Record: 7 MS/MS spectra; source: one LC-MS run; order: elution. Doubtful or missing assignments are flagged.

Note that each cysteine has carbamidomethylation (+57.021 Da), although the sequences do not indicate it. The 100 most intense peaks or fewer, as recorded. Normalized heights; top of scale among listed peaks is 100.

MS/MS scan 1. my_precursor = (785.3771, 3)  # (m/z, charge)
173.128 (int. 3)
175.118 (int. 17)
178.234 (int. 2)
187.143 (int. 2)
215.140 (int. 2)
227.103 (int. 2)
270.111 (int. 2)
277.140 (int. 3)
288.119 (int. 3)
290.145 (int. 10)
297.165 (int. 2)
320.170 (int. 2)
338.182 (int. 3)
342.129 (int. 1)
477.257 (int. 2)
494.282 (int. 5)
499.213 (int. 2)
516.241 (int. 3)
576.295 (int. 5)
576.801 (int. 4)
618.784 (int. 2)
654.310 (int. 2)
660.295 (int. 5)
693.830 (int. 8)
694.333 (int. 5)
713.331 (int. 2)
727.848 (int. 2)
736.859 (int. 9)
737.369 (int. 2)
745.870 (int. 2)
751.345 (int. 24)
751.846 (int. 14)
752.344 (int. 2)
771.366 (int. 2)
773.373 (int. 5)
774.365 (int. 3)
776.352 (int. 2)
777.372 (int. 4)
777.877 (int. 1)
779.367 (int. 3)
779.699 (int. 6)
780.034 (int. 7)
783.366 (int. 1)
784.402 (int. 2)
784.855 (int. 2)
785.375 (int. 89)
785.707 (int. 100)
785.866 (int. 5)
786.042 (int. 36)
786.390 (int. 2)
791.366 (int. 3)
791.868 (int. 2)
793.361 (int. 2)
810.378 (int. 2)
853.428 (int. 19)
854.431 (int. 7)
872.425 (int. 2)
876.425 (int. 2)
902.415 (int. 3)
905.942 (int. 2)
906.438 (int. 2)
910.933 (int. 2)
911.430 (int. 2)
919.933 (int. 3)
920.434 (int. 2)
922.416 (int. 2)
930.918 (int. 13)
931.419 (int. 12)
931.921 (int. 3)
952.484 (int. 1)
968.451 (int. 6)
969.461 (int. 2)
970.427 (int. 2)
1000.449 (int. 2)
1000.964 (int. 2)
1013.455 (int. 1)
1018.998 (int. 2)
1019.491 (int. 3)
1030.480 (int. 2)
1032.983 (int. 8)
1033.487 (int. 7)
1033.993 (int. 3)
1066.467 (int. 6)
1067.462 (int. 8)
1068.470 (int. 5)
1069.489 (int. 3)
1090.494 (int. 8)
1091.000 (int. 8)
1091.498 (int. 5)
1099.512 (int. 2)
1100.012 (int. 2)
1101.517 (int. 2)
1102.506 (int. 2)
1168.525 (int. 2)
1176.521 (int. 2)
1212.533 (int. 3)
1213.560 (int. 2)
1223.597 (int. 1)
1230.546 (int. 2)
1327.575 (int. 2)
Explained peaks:
* 785.707 = parent+++ M+1
* 785.375 = parent+++
* 786.042 = parent+++ M+2
* 751.345 = y13++
* 853.428 = b7+
* 175.118 = y1+
* 751.846 = y13++ M+1
* 930.918 = y16++
* 931.419 = y16++ M+1
* 290.145 = y2+
* 1032.983 = b18++
* 1091.000 = b19++ M+1
* 1090.494 = b19++
* 693.830 = y12++
* 1033.487 = b18++ M+1
* 854.431 = b7+ M+1
* 780.034 = parent-NH3+++ M+1
* 968.451 = b8+
* 779.699 = parent-NH3+++
* 660.295 = y6+
* 694.333 = y12++ M+1
* 773.373 = y7+
* 494.282 = b4+
* 1091.498 = b19++ M+2
* 338.182 = b3+
* 779.367 = parent-H2O+++
* 1212.533 = y11-H2O+
* 516.241 = y4+
* 902.415 = y8+
* 791.366 = b13++
* 919.933 = b16++
* 173.128 = a2+
* 931.921 = y16++ M+2
* 1033.993 = b18++ M+2
* 876.425 = b15++
* 752.344 = y13++ M+2
* 1101.517 = y10+
* 477.257 = b4-NH3+
* 920.434 = b16++ M+1
* 499.213 = y4-NH3+
* 922.416 = y16-NH3++
* 791.868 = b13++ M+1
* 911.430 = b16-NH3++
* 1230.546 = y11+
* 654.310 = b11-NH3++
* 969.461 = b8+ M+1
* 1000.449 = y17-NH3++
* 1030.480 = y9+
* 320.170 = b3-H2O+
* 227.103 = int. PE
* 618.784 = b10-NH3++
* 910.933 = b16-H2O++
* 1013.455 = y9-NH3+
* 342.129 = int. PED
Best match: SLHRPFDDREAQELGSPEDR (near certain)
Error: +2.0 ppm | Bonds covered: 14 of 19

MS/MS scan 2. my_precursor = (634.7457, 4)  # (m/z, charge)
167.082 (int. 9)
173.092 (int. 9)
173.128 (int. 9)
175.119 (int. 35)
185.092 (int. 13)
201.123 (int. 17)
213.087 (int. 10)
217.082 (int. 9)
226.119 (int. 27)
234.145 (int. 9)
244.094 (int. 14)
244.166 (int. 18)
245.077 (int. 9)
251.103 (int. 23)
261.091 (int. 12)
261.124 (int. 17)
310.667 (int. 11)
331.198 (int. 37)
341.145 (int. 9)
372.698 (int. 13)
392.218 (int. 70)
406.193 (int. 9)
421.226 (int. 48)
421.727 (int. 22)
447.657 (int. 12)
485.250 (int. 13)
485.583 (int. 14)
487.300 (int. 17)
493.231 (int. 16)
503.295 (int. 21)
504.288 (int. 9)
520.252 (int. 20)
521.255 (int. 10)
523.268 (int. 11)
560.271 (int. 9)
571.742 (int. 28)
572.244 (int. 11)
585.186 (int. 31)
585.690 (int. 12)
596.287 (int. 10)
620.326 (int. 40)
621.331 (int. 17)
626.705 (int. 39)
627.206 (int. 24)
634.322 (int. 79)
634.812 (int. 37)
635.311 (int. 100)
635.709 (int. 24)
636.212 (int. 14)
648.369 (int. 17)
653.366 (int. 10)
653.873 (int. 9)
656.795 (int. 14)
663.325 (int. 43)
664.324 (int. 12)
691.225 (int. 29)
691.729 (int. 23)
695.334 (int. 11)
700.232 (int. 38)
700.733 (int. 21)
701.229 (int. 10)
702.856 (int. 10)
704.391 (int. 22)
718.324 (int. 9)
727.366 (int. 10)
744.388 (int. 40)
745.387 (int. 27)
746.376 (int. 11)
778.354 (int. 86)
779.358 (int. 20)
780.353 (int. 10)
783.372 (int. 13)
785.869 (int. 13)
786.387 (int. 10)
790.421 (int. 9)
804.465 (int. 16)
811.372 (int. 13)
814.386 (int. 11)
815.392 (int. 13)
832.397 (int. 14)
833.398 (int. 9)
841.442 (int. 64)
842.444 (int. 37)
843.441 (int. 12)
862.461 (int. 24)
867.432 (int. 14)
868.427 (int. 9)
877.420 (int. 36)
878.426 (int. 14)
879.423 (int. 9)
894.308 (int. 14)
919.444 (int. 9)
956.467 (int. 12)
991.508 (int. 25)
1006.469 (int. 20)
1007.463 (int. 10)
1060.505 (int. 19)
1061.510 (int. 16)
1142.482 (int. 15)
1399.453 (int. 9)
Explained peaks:
* 778.354 = y6+
* 663.325 = y5+
* 626.705 = b10-H2O++
* 700.232 = b11++
* 877.420 = y7+
* 175.119 = y1+
* 585.186 = b9++
* 691.225 = b11-H2O++
* 627.206 = b10-H2O++ M+1
* 691.729 = b11-H2O++ M+1
* 503.295 = y4+
* 700.733 = b11++ M+1
* 1006.469 = y8+
* 779.358 = y6+ M+1
* 894.308 = b7+
* 878.426 = y7+ M+1
* 585.690 = b9++ M+1
* 664.324 = y5+ M+1
* 447.657 = b7++
* 701.229 = b11++ M+2
* 1399.453 = b11+
* 879.423 = y7+ M+2
Best match: HDHEMEDCDTEMEVDCSQLR (near certain)
Error: +5.1 ppm | Bonds covered: 9 of 19
Another precursor seems to contribute: IPHGDPQSLDPPEVSNAK, charge 3, m/z 634.32; its peaks: b5+ 520.252, y7+ 744.388, b8+ 832.397, y8+ 841.442, y9+ 956.467, b10+ 1060.505

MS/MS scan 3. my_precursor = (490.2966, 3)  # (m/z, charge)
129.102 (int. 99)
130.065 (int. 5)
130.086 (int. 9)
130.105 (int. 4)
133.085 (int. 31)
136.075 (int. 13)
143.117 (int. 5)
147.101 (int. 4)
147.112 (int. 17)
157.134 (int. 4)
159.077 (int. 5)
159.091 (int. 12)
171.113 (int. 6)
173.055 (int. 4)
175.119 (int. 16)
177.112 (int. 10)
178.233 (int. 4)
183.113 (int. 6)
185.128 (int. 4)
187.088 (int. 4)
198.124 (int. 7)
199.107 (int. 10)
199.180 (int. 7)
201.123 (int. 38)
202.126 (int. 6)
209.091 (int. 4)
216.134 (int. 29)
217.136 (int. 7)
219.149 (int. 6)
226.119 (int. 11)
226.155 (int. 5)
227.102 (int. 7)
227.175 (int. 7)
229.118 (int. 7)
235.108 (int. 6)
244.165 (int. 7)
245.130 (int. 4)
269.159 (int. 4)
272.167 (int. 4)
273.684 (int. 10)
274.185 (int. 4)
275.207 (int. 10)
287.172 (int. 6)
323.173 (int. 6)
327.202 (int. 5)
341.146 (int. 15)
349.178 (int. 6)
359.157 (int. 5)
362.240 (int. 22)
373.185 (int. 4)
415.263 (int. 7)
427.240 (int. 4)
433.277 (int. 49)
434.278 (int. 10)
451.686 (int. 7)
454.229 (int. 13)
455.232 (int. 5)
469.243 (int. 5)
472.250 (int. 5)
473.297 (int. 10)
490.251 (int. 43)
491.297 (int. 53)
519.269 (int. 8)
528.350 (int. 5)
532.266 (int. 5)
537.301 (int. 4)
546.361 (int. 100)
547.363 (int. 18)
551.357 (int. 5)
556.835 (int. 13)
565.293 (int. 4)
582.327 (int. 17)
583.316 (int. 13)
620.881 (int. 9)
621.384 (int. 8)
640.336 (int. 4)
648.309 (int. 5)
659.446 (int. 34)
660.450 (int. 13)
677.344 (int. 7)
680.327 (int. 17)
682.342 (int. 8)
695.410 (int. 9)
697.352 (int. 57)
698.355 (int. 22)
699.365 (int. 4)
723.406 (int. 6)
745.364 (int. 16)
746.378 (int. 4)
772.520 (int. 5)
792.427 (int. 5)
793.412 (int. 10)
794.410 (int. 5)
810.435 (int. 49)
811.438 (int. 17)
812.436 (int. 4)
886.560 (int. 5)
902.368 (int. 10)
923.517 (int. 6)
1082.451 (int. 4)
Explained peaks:
* 129.102 = y1-H2O+
* 697.352 = b6+
* 810.435 = b7+
* 659.446 = y6+
* 216.134 = y2-H2O+
* 698.355 = b6+ M+1
* 147.112 = y1+
* 680.327 = b6-NH3+
* 811.438 = b7+ M+1
* 582.327 = b5+
* 660.450 = y6+ M+1
* 454.229 = b4+
* 793.412 = b7-NH3+
* 130.086 = y1-NH3+
* 217.136 = y2-H2O+ M+1
* 349.178 = b6++
* 794.410 = b7-NH3+ M+1
* 792.427 = b7-H2O+
* 455.232 = b4+ M+1
* 772.520 = y7+
* 130.105 = y1-H2O+ M+1
* 812.436 = b7+ M+2
* 565.293 = b5-NH3+
Best match: NLPEKDLKALISK (likely) or PREISNLLVATKK (long shot)
More than one sequence is compatible with the scan.

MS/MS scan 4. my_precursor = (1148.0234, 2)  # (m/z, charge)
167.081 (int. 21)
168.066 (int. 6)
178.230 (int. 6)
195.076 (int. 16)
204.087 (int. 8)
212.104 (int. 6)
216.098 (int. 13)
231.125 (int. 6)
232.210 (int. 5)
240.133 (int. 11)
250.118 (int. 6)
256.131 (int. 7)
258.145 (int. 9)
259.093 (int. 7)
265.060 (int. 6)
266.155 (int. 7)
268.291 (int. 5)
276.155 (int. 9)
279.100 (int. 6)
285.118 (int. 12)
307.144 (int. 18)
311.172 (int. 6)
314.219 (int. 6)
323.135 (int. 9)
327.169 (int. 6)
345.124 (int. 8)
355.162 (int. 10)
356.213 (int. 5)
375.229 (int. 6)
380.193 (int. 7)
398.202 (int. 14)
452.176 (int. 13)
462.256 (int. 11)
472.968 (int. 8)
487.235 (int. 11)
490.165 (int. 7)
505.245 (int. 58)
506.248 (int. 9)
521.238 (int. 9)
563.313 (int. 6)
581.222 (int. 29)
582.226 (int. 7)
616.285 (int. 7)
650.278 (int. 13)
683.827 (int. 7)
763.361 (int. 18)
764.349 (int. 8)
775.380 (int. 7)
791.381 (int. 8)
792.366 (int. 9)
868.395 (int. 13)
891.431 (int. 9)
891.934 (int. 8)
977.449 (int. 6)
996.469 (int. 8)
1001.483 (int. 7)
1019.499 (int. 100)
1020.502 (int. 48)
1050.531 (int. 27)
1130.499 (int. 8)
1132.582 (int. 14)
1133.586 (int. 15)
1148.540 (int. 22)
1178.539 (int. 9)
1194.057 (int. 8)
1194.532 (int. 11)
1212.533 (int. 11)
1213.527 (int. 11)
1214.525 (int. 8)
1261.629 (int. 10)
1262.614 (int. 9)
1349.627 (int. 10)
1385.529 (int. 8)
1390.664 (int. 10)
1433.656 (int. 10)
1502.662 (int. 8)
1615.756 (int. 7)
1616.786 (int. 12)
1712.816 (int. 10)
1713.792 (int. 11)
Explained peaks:
* 1019.499 = y10+
* 1020.502 = y10+ M+1
* 1133.586 = y11+ M+1
* 398.202 = b4-H2O+
* 1132.582 = y11+
* 216.098 = b2+
* 285.118 = b3-H2O+
* 462.256 = y4+
* 1261.629 = y12+
* 1390.664 = y13+
* 355.162 = int. PQE
* 276.155 = y2+
* 258.145 = y2-H2O+
* 891.431 = y17-H3PO4++
* 891.934 = y17-H3PO4++ M+1
* 1001.483 = y10-H2O+
* 375.229 = y3+
Best match: QSSLPS[Phospho]PQEELPSSNATSVEK (very likely) or QSS[Phospho]LPSPQEELPSSNATSVEK (long shot)
Localization is not certain.
Error: +0.3 ppm | Bonds covered: 8 of 20

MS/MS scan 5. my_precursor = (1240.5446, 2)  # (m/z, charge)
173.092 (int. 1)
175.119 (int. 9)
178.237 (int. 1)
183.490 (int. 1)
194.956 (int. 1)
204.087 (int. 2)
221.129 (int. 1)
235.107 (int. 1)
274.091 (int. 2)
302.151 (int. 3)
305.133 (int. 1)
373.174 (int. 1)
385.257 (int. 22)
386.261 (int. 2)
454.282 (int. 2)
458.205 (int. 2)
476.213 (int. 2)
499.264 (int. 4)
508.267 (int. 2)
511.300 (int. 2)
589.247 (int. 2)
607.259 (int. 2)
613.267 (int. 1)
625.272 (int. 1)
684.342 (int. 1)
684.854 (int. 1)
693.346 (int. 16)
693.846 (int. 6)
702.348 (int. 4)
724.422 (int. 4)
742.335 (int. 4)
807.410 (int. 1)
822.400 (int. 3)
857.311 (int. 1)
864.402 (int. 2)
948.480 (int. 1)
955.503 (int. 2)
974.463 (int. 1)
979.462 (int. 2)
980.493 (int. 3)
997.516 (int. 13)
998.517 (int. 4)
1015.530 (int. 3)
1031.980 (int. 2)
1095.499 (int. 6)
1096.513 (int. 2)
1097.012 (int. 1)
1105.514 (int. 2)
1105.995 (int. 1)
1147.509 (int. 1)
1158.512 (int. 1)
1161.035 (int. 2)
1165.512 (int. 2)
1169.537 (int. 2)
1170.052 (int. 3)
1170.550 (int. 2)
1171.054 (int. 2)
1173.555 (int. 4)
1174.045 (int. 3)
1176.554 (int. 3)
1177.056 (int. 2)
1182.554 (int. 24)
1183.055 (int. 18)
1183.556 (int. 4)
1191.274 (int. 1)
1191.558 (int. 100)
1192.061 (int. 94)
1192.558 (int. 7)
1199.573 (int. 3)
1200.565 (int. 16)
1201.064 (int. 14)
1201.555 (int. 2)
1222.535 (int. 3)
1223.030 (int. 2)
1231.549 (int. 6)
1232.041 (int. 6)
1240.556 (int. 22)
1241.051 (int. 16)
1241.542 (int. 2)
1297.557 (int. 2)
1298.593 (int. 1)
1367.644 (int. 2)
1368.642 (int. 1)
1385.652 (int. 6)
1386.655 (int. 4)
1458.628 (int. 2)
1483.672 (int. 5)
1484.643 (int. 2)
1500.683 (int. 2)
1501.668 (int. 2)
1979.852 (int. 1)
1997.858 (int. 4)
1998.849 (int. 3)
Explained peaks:
* 1191.558 = parent-H3PO4++
* 1192.061 = parent-H3PO4++ M+1
* 385.257 = y3+
* 693.346 = y14-H3PO4++
* 997.516 = y10-H3PO4+
* 175.119 = y1+
* 1192.558 = parent-H3PO4++ M+2
* 1232.041 = parent-H2O++ M+1
* 693.846 = y14-H3PO4++ M+1
* 1231.549 = parent-H2O++
* 1095.499 = y10+
* 1483.672 = y14+
* 1997.858 = b21-H3PO4+
* 724.422 = y7-H3PO4+
* 742.335 = y14++
* 998.517 = y10-H3PO4+ M+1
* 1199.573 = y12-H3PO4+
* 822.400 = y7+
* 302.151 = b3-H2O+
* 1998.849 = b21-H3PO4+ M+1
* 1105.514 = y22-H3PO4++
* 386.261 = y3+ M+1
* 476.213 = b5-H2O+
* 511.300 = y5-H3PO4+
* 1031.980 = y21-H3PO4++
* 607.259 = b6-H2O+
* 1297.557 = y12+
* 1165.512 = b12-H2O+
* 864.402 = b9-H2O+
* 454.282 = y4-H3PO4+
* 807.410 = y16-H3PO4++
* 373.174 = int. SGLD
* 625.272 = b6+
* 235.107 = int. FS
* 173.092 = b2+
Best match: ATFSSMSGLDSVSDSGEGRGS[Phospho]PLR (near certain)
Error: +2.4 ppm | Bonds covered: 8 of 23

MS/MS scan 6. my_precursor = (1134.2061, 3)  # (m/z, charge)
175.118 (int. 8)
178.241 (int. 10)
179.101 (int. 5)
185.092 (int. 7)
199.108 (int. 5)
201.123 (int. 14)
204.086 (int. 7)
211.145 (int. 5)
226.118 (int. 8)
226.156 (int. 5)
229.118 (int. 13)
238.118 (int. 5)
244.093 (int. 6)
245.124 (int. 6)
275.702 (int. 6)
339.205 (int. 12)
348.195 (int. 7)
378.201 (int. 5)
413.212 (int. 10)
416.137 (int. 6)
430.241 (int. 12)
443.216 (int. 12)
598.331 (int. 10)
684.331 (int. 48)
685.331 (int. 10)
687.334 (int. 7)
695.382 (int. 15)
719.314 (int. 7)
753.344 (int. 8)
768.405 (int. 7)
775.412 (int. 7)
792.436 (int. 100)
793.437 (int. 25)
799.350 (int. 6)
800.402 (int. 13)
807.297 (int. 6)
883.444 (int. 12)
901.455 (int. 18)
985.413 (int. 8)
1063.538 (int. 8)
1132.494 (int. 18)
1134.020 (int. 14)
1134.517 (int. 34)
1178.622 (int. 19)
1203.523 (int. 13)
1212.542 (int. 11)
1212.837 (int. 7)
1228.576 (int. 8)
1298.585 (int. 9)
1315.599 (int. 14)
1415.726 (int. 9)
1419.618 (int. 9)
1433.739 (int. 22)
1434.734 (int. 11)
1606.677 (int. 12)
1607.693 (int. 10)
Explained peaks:
* 792.436 = y8+
* 793.437 = y8+ M+1
* 1433.739 = y15+
* 1178.622 = y12+
* 901.455 = b9+
* 695.382 = y7+
* 1315.599 = b13+
* 201.123 = int. DL-CO
* 229.118 = int. DL
* 430.241 = y4+
* 339.205 = int. PLQ
* 883.444 = b9-H2O+
* 1434.734 = y15+ M+1
* 413.212 = y4-NH3+
* 598.331 = y6+
* 1415.726 = y15-H2O+
* 1298.585 = b13-NH3+
* 1228.576 = b12+
* 175.118 = y1+
* 775.412 = y8-NH3+
* 687.334 = b7+
* 185.092 = int. PS
* 348.195 = y7++
* 245.124 = y2-NH3+
* 211.145 = int. PL
* 199.108 = int. TP
Best match: KGTTPSDLTPDDSPLQS[Phospho]FPASPTSTPPPAPASR (toss-up) or KGTTPSDLTPDDSPLQSFPAS[Phospho]PTSTPPPAPASR (long shot)
Localization is not certain.

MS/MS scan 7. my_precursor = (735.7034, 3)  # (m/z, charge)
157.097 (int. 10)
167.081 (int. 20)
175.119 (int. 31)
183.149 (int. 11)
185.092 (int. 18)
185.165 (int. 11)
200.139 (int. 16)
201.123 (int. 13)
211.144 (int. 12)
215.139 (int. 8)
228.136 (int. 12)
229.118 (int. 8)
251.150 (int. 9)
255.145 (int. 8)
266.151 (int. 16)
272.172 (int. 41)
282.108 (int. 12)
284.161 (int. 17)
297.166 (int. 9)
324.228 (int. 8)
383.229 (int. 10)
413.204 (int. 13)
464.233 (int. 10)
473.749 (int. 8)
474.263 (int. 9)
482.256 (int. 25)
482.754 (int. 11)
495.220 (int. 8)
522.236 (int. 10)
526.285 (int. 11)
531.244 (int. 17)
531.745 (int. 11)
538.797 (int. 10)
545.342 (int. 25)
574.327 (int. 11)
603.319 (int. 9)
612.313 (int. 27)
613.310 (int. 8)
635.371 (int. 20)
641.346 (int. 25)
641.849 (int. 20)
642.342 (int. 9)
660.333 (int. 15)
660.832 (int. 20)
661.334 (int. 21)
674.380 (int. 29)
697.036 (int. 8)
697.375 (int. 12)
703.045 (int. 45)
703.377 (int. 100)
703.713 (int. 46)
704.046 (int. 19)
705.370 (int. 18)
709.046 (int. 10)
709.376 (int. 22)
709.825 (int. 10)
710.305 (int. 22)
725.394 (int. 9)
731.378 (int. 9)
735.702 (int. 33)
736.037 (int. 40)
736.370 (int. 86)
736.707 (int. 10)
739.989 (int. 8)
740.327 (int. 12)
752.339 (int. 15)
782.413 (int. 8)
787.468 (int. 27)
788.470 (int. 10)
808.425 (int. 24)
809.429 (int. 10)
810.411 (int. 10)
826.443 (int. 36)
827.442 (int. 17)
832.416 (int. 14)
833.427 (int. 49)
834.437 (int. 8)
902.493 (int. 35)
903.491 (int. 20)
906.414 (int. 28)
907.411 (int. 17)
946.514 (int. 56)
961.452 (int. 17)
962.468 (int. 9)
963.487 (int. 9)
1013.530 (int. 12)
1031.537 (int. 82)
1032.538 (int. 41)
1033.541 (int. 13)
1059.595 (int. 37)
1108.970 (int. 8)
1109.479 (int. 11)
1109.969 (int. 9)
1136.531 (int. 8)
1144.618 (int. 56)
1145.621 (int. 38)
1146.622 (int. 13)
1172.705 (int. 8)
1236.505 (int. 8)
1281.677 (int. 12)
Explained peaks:
* 703.377 = parent-H3PO4+++ M+1
* 736.370 = parent+++ M+2
* 1031.537 = y9+
* 1144.618 = y10+
* 703.713 = parent-H3PO4+++ M+2
* 703.045 = parent-H3PO4+++
* 1032.538 = y9+ M+1
* 736.037 = parent+++ M+1
* 1145.621 = y10+ M+1
* 826.443 = b8-H3PO4+
* 902.493 = y8+
* 735.702 = parent+++
* 175.119 = y1+
* 674.380 = y6+
* 906.414 = b8-H2O+
* 612.313 = b6-H3PO4+
* 787.468 = y7+
* 545.342 = y5+
* 482.256 = b9-H3PO4++
* 641.346 = y11++
* 661.334 = b12-H3PO4++ M+1
* 660.832 = b12-H3PO4++
* 641.849 = y11++ M+1
* 903.491 = y8+ M+1
* 704.046 = parent-H3PO4+++ M+3
* 827.442 = b8-H3PO4+ M+1
* 531.244 = b9++
* 907.411 = b8-H2O+ M+1
* 1033.541 = y9+ M+2
* 1146.622 = y10+ M+2
* 1013.530 = y9-H2O+
* 1281.677 = y11+
* 531.745 = b9++ M+1
* 482.754 = b9-H3PO4++ M+1
* 736.707 = parent+++ M+3
* 538.797 = b10-H3PO4++
* 709.825 = b12++
* 810.411 = b15-H3PO4++
* 522.236 = b9-H2O++
* 788.470 = y7+ M+1
* 963.487 = b9-H3PO4+
* 603.319 = b11-H3PO4++
* 297.166 = b3-H3PO4+
* 725.394 = b7-H3PO4+
* 495.220 = int. HLED
Best match: RAS[Phospho]LSDLTHLEDIEGLTVR (toss-up) or RASLS[Phospho]DLTHLEDIEGLTVR (long shot)
Localization is not certain.
Another precursor seems to contribute: DSPLLLQQISAMR, charge 2, m/z 736.40; its peaks: b4+ 413.204, b5+ 526.285, y6+ 705.370, y7+ 833.427, y8+ 946.514, y9+ 1059.595

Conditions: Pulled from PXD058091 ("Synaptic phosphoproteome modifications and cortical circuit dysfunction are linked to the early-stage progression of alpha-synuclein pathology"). Species of origin: Mus musculus. Experimental condition: strain: C57; material: sensorimotor cortex homogenate; treatment: alpha-synuclein preformed fibrils; time: 3 months post-injection; extract: phosphopeptide enrichment (PolyMAC). Cleavage enzyme: trypsin. Tandem mass spectra were obtained on Orbitrap Fusion Lumos by means of HCD fragmentation.